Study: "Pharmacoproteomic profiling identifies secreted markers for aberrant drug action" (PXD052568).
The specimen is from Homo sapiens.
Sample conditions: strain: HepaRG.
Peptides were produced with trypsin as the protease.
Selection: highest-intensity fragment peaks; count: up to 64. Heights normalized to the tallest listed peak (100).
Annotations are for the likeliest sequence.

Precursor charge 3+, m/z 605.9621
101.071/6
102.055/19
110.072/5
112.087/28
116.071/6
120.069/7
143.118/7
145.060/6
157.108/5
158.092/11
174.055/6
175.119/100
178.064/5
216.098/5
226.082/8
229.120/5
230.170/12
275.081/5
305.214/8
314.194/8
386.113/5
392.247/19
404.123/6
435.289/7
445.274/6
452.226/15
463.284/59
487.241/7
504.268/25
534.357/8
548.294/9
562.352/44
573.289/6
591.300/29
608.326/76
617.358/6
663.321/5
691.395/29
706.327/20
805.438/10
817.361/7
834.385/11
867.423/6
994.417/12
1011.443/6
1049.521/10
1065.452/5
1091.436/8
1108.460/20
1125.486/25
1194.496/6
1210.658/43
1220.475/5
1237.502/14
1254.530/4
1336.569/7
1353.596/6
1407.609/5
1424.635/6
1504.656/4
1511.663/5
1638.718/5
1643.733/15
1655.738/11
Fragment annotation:
ion	m/z
y1 +R	175.119
y4 +SW[Trp->Kynurenin]R	608.326
y7 +C[Carbamidomethyl]QD	1011.443
y8 +N	1125.486
y9 +E	1254.530
y10 +V	1353.596
y11 +A	1424.635
b1 +[TMTpro]-S	392.247
b2 +A	463.284
b3 +V	562.352
b4 +E	691.395
b5 +N	805.438
y1-H2O	157.108
y1-NH3	158.092
y2-NH3	314.194
y3-NH3	504.268
y4-NH3	591.300
y5-NH3	706.327
y6-NH3	834.385
y7-NH3	994.417
y8-NH3	1108.460
y9-NH3	1237.502
y10-NH3	1336.569
y11-NH3	1407.609
b2-H2O	445.274
a2	435.289
a3	534.357
internal VE	229.120
internal NC[Carbamidomethyl]	275.081
internal ENC[Carbamidomethyl]-H2O	386.113
internal ENC[Carbamidomethyl]	404.123
Q immonium	101.071
E immonium	102.055
R-NH3 immonium	112.087
intact tag	305.214
Peptide candidates:
1) [TMTpro]-SAVENC[Carbamidomethyl]QDSW[Trp->Kynurenin]RR (confidence 0.90)
Elemental formula: C67[13C]7H119N23[15N]2O26S | Calculated mass: 1814.8654 Da | Cleavages seen: 7 of 11 | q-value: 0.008 | From protein: 6-phosphogluconate dehydrogenase, decarboxylating (PGD, P52209) | Taxon: Homo sapiens | Neutral mass: 1814.864 Da